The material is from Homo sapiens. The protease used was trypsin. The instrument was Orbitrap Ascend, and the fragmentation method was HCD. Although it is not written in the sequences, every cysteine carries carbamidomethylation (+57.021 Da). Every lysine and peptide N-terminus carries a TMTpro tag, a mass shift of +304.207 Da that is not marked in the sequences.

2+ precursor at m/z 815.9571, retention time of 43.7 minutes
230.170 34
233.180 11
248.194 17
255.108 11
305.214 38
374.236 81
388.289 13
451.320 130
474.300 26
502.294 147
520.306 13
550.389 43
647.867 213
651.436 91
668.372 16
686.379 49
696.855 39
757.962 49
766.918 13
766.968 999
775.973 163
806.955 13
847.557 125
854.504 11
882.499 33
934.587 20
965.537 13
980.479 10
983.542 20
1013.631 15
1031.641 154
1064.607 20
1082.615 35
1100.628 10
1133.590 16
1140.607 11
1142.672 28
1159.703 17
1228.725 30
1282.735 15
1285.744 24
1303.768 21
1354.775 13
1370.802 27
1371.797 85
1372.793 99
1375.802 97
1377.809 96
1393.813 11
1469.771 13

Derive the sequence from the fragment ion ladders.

A neutral mass of 1629.900 Da follows from the precursor at m/z 815.9571 with charge 2+.

y series (read from the C-terminus; start 19.018, water plus a proton):
y1 451.320: +432.302 = K(+304.21)
y2 550.389: +99.069 = V
y3 651.436: +101.047 = T
y5 847.557: +196.121 = a gap that fits P + V (order open)
y6 934.587: +87.030 = S
y7 1031.641: +97.054 = P
y8 1159.703: +128.062 = Q
What is left from the last y ion to MH+: 471.20 = S(+79.97) with the terminal +304.21

Reading, N- to C-terminus: S(ph)QPS{196.121}TVK (unresolved stretches are given as masses).

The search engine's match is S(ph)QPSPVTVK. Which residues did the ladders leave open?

The gap of 196.121 is PV, calculated 196.121.
Whole peptide: calculated 1629.899 Da, measured 1629.900.

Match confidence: very strong
Explained peaks:
451.320: y1
550.389: y2
651.436: y3
847.557: y5
934.587: y6
1031.641: y7
1159.703: y8
980.479: b6
1013.631: y7-H2O
1142.672: y8-NH3
502.294: b2-H3PO4
686.379: b4-H3PO4
882.499: b6-H3PO4
983.542: b7-H3PO4
1082.615: b8-H3PO4
766.968: prec-H3PO4++
806.955: prec-H2O++
305.214: whole tag